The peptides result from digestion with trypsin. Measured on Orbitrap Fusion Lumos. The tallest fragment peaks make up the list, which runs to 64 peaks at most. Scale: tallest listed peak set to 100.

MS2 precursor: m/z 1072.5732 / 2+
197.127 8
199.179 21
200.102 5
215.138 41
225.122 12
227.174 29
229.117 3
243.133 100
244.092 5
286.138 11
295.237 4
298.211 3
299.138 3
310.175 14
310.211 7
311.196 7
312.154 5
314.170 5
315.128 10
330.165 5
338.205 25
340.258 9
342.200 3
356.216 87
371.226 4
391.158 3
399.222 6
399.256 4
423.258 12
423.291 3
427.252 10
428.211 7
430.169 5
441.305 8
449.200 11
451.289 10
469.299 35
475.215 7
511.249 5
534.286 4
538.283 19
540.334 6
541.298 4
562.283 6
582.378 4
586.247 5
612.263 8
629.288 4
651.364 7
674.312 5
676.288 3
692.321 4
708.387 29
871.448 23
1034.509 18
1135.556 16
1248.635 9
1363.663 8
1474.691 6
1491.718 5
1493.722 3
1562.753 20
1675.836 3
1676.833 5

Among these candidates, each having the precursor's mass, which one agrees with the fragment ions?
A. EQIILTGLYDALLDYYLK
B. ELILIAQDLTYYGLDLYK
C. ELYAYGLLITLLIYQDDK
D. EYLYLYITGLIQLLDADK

B, namely ELILIAQDLTYYGLDLYK. How many b and y ions match? 1 for A, 17 for B, 1 for C and 0 for D.

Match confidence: 99%
What each peak is:
int(LI-CO)	199.179
int(AQ)	200.102
a2	215.138
b2-H2O	225.122
int(LI)	227.174
int(DL)	229.117
b2	243.133
int(QD)	244.092
int(GLD)	286.138
int(LIA)	298.211
y2	310.175
int(DLT-H2O)	312.154
int(AQD)	315.128
int(DLT)	330.165
b3-H2O	338.205
int(LIL)	340.258
int(LDL)	342.200
b3	356.216
int(GLDL)	399.222
y3	423.258
int(IAQD)	428.211
a4	441.305
int(YGLD)	449.200
b4-H2O	451.289
b4	469.299
y4	538.283
b5	582.378
y5	651.364
y6	708.387
y7	871.448
y8	1034.509
y9	1135.556
y10	1248.635
y11	1363.663
y12-NH3	1474.691
y12	1491.718
y13	1562.753
y14	1675.836
y14 iso1	1676.833